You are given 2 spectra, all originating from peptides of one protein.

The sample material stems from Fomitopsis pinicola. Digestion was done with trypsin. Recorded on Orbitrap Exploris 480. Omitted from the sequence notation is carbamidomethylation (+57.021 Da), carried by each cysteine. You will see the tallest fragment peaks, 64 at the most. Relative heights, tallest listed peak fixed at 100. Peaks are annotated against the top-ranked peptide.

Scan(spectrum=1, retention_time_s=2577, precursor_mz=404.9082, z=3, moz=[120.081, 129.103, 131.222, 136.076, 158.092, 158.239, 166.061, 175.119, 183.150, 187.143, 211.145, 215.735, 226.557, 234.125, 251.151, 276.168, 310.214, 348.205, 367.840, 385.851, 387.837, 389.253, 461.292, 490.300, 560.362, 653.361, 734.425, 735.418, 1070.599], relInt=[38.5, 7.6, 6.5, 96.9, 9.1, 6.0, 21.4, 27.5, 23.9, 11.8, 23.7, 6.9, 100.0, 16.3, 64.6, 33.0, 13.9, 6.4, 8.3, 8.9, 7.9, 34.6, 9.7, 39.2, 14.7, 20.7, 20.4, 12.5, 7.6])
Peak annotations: {"175.119": "y(1)", "276.168": "y(2)", "389.253": "y(3)", "490.300": "y(4)", "653.361": "y(5)", "251.151": "b(2)", "348.205": "b(3)", "461.292": "b(4)", "560.362": "b(5)", "158.092": "y(1)-NH3", "734.425": "y(6)-H2O", "183.150": "internal PI-CO", "211.145": "internal PI", "310.214": "internal PIV", "136.076": "imm(Y)"}
Potential peptides:
1. LHPIVYTLTR | 99%

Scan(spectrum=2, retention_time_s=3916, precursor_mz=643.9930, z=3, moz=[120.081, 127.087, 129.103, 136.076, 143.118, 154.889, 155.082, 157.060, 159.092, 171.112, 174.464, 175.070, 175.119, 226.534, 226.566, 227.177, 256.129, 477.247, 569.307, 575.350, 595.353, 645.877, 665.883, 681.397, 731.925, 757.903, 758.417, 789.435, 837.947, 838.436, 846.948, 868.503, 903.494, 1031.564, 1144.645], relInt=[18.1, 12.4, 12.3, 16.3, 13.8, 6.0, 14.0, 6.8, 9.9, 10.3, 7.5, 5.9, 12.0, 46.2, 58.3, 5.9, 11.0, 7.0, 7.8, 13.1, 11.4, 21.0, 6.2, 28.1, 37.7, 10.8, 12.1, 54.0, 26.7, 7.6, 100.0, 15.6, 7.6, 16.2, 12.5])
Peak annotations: {"175.119": "y(1)", "575.350": "y(5)", "868.503": "y(8)", "1031.564": "y(9)", "1144.645": "y(10)", "757.903": "y(13)^2", "155.082": "b(2)", "256.129": "b(3)", "127.087": "a(2)", "136.076": "imm(Y)", "159.092": "imm(W)"}
Potential peptides:
1. GPTCPSWLYGHVLVTSR | 99%

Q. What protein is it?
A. Cytochrome P450 (FOMPIDRAFT_1033094, S8DQQ5, Fomitopsis schrenkii).

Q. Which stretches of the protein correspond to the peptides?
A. GPTCPSWLYGHVLVTSR (33-49), LHPIVYTLTR (385-394).

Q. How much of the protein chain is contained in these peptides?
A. Together they cover 27 out of 544 residues (5%).